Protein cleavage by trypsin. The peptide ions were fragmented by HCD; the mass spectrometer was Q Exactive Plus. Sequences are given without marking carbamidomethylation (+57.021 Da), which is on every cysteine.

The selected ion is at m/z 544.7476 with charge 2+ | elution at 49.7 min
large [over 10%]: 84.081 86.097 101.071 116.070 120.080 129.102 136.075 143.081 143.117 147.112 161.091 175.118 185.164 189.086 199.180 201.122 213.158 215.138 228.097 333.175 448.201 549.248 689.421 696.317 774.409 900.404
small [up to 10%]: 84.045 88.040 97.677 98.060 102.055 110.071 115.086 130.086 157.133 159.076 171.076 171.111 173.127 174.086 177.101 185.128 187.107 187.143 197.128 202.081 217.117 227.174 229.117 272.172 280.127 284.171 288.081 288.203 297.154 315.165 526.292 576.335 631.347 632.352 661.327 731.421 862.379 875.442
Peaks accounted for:
y1 147.112
y3 333.175
y4 448.201
y5 549.248
y6 696.317
y8 900.404
b2 189.086
y1-H2O 129.102
y1-NH3 130.086
y3-H2O 315.165
b2-H2O 171.076
b3-H2O 228.097
a2 161.091
immonium E-H2O 84.045
immonium K-NH3 84.081
immonium D 88.040
immonium E 102.055
immonium F 120.080
Ranking:
1. STGFFTDGEK (prob. 0.99)
Modifications: none
Elemental formula: C48H69N11O18
Mass error: -1.4 ppm
Intensity explained: 36%
Peptide ends: one end was not made by the enzyme
Residues the ladder does not order: S1-T2, G3-F4, G8-E9